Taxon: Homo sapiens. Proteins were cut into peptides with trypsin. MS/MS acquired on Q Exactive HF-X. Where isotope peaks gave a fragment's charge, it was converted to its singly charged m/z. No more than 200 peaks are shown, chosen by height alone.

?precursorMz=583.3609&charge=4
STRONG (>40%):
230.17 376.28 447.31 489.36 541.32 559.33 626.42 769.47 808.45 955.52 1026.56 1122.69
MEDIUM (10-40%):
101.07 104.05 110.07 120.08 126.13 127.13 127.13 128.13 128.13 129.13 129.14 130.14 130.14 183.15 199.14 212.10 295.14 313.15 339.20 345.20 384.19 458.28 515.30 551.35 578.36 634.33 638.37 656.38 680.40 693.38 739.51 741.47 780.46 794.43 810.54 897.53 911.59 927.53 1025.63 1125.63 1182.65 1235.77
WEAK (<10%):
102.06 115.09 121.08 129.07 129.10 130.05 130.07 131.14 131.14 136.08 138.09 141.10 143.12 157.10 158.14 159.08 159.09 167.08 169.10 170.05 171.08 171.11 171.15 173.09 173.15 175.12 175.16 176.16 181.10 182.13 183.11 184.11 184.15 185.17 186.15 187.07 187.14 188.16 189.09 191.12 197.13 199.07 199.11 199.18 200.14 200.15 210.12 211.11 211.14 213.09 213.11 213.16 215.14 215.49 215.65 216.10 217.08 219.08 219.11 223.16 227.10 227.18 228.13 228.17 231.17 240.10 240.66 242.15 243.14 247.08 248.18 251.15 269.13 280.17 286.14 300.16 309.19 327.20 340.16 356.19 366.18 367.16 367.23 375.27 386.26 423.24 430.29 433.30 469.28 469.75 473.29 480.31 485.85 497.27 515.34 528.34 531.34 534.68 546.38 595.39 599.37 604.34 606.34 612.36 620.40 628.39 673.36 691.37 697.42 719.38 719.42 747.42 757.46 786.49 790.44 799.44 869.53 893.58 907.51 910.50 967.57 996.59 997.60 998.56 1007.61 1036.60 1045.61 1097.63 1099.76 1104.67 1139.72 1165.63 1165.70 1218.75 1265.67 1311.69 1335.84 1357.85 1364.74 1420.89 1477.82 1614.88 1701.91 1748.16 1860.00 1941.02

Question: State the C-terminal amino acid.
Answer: K (lysine).

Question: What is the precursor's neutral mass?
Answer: Using (m/z − 1.00728) × 4, the mass is 2329.414 Da.

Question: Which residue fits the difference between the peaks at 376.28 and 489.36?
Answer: Gap 113.08: leucine or isoleucine (L/I), residue mass 113.08.

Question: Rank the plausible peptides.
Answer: [TMT6plex]-DITPLQVVLPNTALHLK[TMT6plex]
Reliability: secure, 99%

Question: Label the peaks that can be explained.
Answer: 559.33 -> b3 | 376.28 -> y1 | 1122.69 -> y8 | 626.42 -> y3 | 541.32 -> b3-H2O | 489.36 -> y2 | 230.17 -> cleaved tag | 769.47 -> b5 | 129.13 -> reporter | 130.14 -> reporter | 127.13 -> reporter | 127.13 -> reporter | 126.13 -> reporter | 897.53 -> b6 | 128.13 -> reporter | 129.14 -> reporter | 130.14 -> reporter | 458.28 -> b2 | 101.07 -> Q immonium | 739.51 -> y4 | 638.37 -> b4-H2O | 128.13 -> reporter | 345.20 -> b1 | 656.38 -> b4 | 110.07 -> H immonium | 339.20 -> internal PLQ | 212.10 -> internal PN | 313.15 -> internal PNT | 384.19 -> internal PNTA | 911.59 -> y6 | 1235.77 -> y9 | 183.15 -> internal PL-CO | 810.54 -> y5 | 1025.63 -> y7 | 634.33 -> internal PNTALH | 295.14 -> internal PNT-H2O | 199.14 -> internal VV | 741.47 -> a5 | 171.15 -> internal VV-CO | 430.29 -> a2 | 211.14 -> internal PL | 497.27 -> internal PNTAL | 200.14 -> internal QV-CO | 228.13 -> internal QV | 1104.67 -> y8-H2O | 185.17 -> internal VL-CO | 251.15 -> internal LH | 531.34 -> a3 | 628.39 -> a4 | 327.20 -> internal QVV | 869.53 -> a6 | 996.59 -> b7 | 215.14 -> internal IT | 216.10 -> internal NT | 171.11 -> internal TP-CO | 197.13 -> internal IT-H2O | 231.17 -> cleaved tag 13C | 223.16 -> internal LH-CO | 199.11 -> internal TP | 1218.75 -> y9-NH3 | 242.15 -> internal LQ | 184.11 -> internal PN-CO | 213.16 -> internal VL | 131.14 -> reporter | 181.10 -> internal TP-H2O | 997.60 -> b7 13C | 213.11 -> internal PN 13C | 893.58 -> y6-H2O | 184.15 -> internal PL-CO 13C | 187.14 -> internal IT-CO | 131.14 -> reporter | 173.09 -> internal TA | 423.24 -> internal TALH | 200.15 -> internal VV 13C